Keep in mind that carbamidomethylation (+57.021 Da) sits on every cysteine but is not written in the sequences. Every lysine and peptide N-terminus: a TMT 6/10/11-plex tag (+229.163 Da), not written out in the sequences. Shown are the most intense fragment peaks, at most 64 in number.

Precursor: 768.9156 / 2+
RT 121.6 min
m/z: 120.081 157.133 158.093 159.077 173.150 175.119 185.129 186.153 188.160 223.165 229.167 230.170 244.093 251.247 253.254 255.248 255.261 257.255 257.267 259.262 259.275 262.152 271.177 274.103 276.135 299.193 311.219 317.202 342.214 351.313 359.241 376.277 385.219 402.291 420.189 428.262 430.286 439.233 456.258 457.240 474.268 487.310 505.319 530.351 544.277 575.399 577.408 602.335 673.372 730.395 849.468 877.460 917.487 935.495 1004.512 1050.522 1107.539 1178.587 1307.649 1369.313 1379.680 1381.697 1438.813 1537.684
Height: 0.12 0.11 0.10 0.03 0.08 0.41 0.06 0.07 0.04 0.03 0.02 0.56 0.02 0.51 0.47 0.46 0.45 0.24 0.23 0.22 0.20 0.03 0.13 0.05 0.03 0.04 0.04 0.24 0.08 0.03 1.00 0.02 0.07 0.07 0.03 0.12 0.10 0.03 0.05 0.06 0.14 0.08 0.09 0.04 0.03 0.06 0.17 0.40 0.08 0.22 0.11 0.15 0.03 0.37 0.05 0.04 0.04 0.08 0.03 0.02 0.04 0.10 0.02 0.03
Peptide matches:
* SLGN(+0.98)AGFVSN(+0.98)AIR: 99%
Intensity explained: 55% | Bonds covered: 10 of 12 | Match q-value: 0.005 | Observed mass: 1535.817 Da | Residues the ladder does not order: V8-S9, A11-I12
Annotation: imm. F at 120.081, internal AI-CO at 157.133, y1-NH3 at 158.093, y1 at 175.119, internal AI at 185.129, tag ion at 230.170, internal GN(+0.98)A at 244.093, y2-NH3 at 271.177, internal SN(+0.98)A at 274.103, internal AGF at 276.135, b1 at 317.202, y3-NH3 at 342.214, y3 at 359.241, a2 at 402.291, b2 at 430.286, y4-H2O at 456.258, y4-NH3 at 457.240, y4 at 474.268, b3 at 487.310, y5-NH3 at 544.277, b4 at 602.335, b5 at 673.372, b6 at 730.395, a7 at 849.468, b7 at 877.460, y9-H2O at 917.487, y9 at 935.495, y10 at 1050.522, y11 at 1107.539, b10 at 1178.587

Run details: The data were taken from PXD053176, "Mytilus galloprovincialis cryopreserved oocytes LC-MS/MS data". Organism of origin: Mytilus galloprovincialis. Conditions of this sample: material: oocytes; multiplexed conditions: seawater control, DMSO 1.5 M, ethylene glycol 1.5 M, each cryoprotectant with flash freezing or monitored slow freezing; fraction: 4. Digest: trypsin. Spectra were acquired on LTQ Orbitrap Elite.